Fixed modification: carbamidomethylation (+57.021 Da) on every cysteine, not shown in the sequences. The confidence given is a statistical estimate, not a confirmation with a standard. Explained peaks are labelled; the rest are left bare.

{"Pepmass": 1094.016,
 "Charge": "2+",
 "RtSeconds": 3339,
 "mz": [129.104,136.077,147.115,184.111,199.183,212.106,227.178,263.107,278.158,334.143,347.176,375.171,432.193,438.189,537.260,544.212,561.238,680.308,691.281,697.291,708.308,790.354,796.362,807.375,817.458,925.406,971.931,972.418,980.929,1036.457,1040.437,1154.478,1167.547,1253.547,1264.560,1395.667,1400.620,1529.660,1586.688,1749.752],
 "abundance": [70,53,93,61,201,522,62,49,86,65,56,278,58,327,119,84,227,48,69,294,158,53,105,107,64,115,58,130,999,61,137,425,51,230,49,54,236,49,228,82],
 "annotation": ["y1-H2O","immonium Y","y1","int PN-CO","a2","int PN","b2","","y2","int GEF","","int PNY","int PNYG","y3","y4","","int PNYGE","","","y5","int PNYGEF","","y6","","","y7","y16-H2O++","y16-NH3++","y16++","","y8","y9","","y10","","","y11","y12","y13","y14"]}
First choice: LIPNYGEFVNDEVCVCMK
How sure: 99%
PTMs: only the fixed ones
Chemical formula: C95H147N23O30S3
Share of listed intensity explained: 88%
Protein: GNAT family N-acetyltransferase (RAK27_09285, A0AAW9K302)
Position in protein: 132-149
Organism: Carnobacterium maltaromaticum
Order taken from the database: P3-N4

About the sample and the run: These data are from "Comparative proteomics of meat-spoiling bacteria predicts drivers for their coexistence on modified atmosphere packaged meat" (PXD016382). The sample: material: bacterial cells; medium: meat simulation medium; time: exponential growth phase. Digestion enzyme: trypsin. The instrument in this experiment was Q Exactive HF-X; ions were fragmented by HCD.